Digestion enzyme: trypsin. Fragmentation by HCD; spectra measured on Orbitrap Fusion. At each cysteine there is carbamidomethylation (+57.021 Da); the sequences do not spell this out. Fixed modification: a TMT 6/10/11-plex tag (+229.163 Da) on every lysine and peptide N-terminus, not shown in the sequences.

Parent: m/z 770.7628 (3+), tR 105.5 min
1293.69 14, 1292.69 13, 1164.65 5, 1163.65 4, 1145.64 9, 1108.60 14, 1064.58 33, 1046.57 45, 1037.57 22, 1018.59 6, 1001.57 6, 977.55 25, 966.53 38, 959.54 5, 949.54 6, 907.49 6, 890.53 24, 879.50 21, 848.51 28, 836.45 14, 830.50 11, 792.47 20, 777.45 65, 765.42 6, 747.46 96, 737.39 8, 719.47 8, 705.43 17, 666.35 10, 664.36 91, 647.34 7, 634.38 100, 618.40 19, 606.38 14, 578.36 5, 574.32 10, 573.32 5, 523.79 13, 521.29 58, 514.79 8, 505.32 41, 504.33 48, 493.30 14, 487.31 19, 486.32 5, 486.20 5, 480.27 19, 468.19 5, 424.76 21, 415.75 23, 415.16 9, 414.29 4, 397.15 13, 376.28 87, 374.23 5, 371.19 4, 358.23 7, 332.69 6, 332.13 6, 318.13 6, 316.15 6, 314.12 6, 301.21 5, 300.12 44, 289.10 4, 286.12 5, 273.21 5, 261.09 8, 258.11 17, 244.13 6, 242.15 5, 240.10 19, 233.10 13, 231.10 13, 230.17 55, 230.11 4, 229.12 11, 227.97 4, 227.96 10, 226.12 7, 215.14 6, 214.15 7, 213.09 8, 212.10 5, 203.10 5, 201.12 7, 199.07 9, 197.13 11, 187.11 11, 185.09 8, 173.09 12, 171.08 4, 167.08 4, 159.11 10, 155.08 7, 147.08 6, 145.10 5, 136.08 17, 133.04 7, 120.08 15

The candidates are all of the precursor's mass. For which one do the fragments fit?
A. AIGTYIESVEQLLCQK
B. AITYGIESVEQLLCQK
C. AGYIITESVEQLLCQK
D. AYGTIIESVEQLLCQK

Answer: C, AGYIITESVEQLLCQK.

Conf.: 0.99
Annotation: 133.04 is imm. C(cam) | 136.08 is imm. Y | 159.11 is SV-CO internal | 187.11 is SV internal | 197.13 is IT-H2O internal | 201.12 is VE-CO internal | 203.10 is TE-CO internal | 213.09 is TE-H2O internal | 214.15 is QL-CO internal | 215.14 is IT internal | 229.12 is VE internal | 230.11 is EQ-CO internal | 230.17 is whole tag | 231.10 is TE internal | 240.10 is EQ-H2O internal | 242.15 is QL internal | 258.11 is EQ internal | 273.21 is a1 | 289.10 is CQ internal | 300.12 is TES-H2O internal | 301.21 is b1 | 316.15 is ESV internal | 318.13 is TES internal | 332.69 is y3++ | 358.23 is b2 | 371.19 is EQL internal | 376.28 is y1 | 486.32 is y2-H2O | 487.31 is y2-NH3 | 493.30 is a3 | 504.33 is y2 | 521.29 is b3 | 574.32 is y7++ | 606.38 is a4 | 634.38 is b4 | 647.34 is y3-NH3 | 664.36 is y3 | 719.47 is a5 | 747.46 is b5 | 777.45 is y4 | 830.50 is b6-H2O | 848.51 is b6 | 890.53 is y5 | 959.54 is b7-H2O | 977.55 is b7 | 1001.57 is y6-NH3 | 1018.59 is y6 | 1046.57 is b8-H2O | 1064.58 is b8 | 1145.64 is b9-H2O | 1163.65 is b9 | 1164.65 is b9 isotope | 1292.69 is b10 | 1293.69 is b10 isotope